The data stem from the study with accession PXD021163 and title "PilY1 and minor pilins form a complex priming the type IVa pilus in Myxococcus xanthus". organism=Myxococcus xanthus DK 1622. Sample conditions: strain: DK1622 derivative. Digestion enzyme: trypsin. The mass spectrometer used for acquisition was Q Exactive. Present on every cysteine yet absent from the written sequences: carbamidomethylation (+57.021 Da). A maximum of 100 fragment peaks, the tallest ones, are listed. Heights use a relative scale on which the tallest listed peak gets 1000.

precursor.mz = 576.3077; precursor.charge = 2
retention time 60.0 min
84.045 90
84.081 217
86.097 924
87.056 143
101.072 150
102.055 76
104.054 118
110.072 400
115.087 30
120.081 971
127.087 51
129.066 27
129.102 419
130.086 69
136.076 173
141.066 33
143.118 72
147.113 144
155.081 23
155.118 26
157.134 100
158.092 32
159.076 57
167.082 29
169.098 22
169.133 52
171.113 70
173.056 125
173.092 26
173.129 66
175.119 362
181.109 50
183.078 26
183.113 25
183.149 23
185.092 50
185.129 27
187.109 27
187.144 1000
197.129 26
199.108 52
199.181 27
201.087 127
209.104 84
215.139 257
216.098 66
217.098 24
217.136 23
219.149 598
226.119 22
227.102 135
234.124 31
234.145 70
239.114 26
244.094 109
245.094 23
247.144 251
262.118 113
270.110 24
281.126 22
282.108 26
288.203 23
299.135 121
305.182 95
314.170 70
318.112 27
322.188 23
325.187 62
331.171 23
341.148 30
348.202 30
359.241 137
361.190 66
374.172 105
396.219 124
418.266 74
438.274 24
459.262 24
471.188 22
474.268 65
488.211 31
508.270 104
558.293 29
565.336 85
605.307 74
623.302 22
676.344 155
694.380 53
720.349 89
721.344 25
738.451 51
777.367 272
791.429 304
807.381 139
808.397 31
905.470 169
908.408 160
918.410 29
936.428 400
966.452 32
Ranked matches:
#1 VFNPEFLASK: 0.99
Modifications: none | Chemical formula: C55H82N12O15 | Precursor error: -1.2 ppm | Explained intensity: 43% | Bonds covered: 8 of 9 | Source protein: Cysteine synthase (MXAN_4171, Q1D4S7) | Measured neutral mass: 1150.601 Da | Order not fixed by the main ion series: V1-F2
Ion assignments:
m/z 84.045: immonium E-H2O
m/z 84.081: immonium K-NH3
m/z 86.097: immonium L/I
m/z 87.056: immonium N
m/z 102.055: immonium E
m/z 120.081: immonium F
m/z 129.102: y(1)-H2O+
m/z 130.086: y(1)-NH3+
m/z 147.113: y(1)+
m/z 219.149: a(2)+
m/z 234.145: y(2)+
m/z 247.144: b(2)+
m/z 305.182: y(3)+
m/z 341.148: internal NPE
m/z 361.190: b(3)+
m/z 374.172: internal PEF
m/z 396.219: y(7)++
m/z 418.266: y(4)+
m/z 488.211: internal FNPE
m/z 558.293: internal PEFLA
m/z 565.336: y(5)+
m/z 694.380: y(6)+
m/z 791.429: y(7)+
m/z 905.470: y(8)+
Further peaks fit a co-eluting peptide: TIEMAMDALR [z=2] - y(1)+ 175.119, b(2)+ 215.139, y(2)+ 288.203, y(3)+ 359.241, y(4)+ 474.268, y(5)+ 605.307, y(6)+ 676.344, y(7)+ 807.381, y(8)+ 936.428